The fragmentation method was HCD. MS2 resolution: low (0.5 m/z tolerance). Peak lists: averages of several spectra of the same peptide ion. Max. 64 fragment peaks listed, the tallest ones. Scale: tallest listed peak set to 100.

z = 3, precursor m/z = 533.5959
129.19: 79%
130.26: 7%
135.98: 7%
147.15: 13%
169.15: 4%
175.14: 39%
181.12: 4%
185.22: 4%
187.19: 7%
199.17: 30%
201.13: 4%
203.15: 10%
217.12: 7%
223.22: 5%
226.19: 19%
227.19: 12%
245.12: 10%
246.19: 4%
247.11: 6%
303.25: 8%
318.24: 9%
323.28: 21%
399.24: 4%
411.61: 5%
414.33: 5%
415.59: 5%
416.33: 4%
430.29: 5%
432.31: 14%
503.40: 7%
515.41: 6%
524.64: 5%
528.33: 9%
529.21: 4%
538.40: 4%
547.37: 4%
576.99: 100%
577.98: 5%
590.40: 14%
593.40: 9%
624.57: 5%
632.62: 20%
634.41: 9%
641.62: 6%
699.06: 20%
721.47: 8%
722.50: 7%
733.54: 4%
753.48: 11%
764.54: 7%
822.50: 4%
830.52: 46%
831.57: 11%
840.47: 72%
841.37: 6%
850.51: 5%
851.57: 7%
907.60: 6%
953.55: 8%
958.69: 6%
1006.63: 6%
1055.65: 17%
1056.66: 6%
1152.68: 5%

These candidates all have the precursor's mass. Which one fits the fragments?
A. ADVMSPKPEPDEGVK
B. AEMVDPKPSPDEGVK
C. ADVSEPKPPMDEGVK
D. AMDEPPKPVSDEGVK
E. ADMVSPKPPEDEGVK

Answer: D

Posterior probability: 0.99
Fragment matches:
ion	m/z
y11++	576.99
y1-H2O+	129.19
y8+	830.52
a2+	175.14
y13++	699.06
y12-H2O++	632.62
y10+	1055.65
y4+	432.31
y1+	147.15
y8+ isotope	831.57
b2+	203.15
b3+	318.24
y10++	528.33
y6+	634.41
y3+	303.25
y14++	764.54
y10+ isotope	1056.66
y9+	958.69
y12++	641.62
y4-H2O+	414.33
y11+	1152.68
b2-H2O+	185.22
y7+	733.54
y5+	547.37